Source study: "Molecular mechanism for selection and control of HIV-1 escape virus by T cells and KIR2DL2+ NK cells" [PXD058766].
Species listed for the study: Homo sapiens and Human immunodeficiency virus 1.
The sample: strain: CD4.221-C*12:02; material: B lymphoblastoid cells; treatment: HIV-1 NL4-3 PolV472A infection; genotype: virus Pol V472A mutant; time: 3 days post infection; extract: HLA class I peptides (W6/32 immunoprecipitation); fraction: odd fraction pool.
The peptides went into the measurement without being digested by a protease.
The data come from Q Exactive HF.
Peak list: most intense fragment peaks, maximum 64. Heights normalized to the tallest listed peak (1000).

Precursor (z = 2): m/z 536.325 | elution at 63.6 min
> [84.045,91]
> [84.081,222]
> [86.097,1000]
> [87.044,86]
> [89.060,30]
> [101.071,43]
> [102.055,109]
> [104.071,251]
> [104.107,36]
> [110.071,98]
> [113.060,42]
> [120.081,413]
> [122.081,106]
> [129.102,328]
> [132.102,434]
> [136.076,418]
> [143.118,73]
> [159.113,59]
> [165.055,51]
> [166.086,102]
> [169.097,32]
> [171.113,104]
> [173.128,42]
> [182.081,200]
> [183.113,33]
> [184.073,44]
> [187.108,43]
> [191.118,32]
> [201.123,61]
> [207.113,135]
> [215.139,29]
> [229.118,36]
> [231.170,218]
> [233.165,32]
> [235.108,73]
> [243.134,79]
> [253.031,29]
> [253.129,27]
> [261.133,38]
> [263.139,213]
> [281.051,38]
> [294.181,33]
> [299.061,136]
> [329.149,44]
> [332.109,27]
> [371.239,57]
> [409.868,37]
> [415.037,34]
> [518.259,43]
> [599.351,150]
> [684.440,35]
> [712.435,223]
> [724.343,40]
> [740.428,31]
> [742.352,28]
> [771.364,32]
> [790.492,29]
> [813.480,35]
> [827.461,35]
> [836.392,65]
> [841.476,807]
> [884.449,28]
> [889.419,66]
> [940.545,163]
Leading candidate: TVREIIEVL, 99%
PTMs: none; Elemental formula: C48H86N12O15; Matched intensity: 46%; Bonds covered: 5 of 8; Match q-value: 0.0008; Protein: Pumilio homolog 3 (PUM3, Q15397)
Peak identities:
> [84.045,91] imm. E-H2O
> [84.081,222] none
> [86.097,1000] imm. L/I
> [87.044,86] none
> [89.060,30] none
> [101.071,43] none
> [102.055,109] imm. E
> [104.071,251] none
> [104.107,36] none
> [110.071,98] none
> [113.060,42] none
> [120.081,413] none
> [122.081,106] none
> [129.102,328] none
> [132.102,434] y1
> [136.076,418] none
> [143.118,73] none
> [159.113,59] none
> [165.055,51] none
> [166.086,102] none
> [169.097,32] none
> [171.113,104] none
> [173.128,42] a2
> [182.081,200] none
> [183.113,33] b2-H2O
> [184.073,44] none
> [187.108,43] none
> [191.118,32] none
> [201.123,61] b2
> [207.113,135] none
> [215.139,29] int EI-CO
> [229.118,36] int EV
> [231.170,218] y2
> [233.165,32] none
> [235.108,73] none
> [243.134,79] int EI
> [253.031,29] none
> [253.129,27] none
> [261.133,38] none
> [263.139,213] none
> [281.051,38] none
> [294.181,33] none
> [299.061,136] none
> [329.149,44] none
> [332.109,27] none
> [371.239,57] none
> [409.868,37] none
> [415.037,34] none
> [518.259,43] none
> [599.351,150] b5
> [684.440,35] a6
> [712.435,223] b6
> [724.343,40] none
> [740.428,31] none
> [742.352,28] none
> [771.364,32] none
> [790.492,29] none
> [813.480,35] a7
> [827.461,35] none
> [836.392,65] none
> [841.476,807] b7
> [884.449,28] none
> [889.419,66] none
> [940.545,163] b8